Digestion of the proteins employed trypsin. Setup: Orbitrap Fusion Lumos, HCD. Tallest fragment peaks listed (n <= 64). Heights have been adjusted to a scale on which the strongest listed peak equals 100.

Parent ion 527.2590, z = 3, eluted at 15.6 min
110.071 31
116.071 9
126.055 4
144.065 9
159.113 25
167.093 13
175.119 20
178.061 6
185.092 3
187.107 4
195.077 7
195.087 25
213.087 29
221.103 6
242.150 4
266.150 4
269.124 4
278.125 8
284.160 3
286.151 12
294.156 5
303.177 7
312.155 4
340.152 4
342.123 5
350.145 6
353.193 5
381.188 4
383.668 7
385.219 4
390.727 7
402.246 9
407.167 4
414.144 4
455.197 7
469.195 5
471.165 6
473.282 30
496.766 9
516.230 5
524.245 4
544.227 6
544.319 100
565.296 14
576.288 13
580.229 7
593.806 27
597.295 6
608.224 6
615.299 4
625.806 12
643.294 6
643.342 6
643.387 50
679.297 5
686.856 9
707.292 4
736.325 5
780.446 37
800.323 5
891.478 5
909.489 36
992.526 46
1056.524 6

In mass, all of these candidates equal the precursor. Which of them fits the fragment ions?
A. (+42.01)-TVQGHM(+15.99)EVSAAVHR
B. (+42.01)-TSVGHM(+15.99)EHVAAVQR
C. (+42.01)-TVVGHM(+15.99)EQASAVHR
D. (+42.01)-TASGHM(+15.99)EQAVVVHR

Candidate B.

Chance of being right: 99%
Peak annotations: y5+ at 544.319, y6+ at 643.387, y9-CH4SO+ at 992.526, y7+ at 780.446, y8+ at 909.489, immonium H at 110.071, y4+ at 473.282, b2-H2O+ at 213.087, y11-CH4SO++ at 593.806, SV-CO internal at 159.113, GH internal at 195.087, y1+ at 175.119, y10-CH4SO++ at 565.296, GH-CO internal at 167.093, y11++ at 625.806, y2-NH3+ at 286.151, a1+ at 116.071, b1+ at 144.065, y3+ at 402.246, y2+ at 303.177, y7++ at 390.727, y9+ at 1056.524, y10++ at 597.295, GHM(+15.99)E internal at 471.165, GHM(+15.99) internal at 342.123, b7-CH4SO+ at 736.325, b7+ at 800.323, VGH internal at 294.156, b8++ at 469.195, y8-H2O+ at 891.478, SV internal at 187.107, b3-H2O+ at 312.155, SVGH internal at 381.188, HM(+15.99)E internal at 414.144, VAA internal at 242.150, y3-NH3+ at 385.219, b5+ at 524.245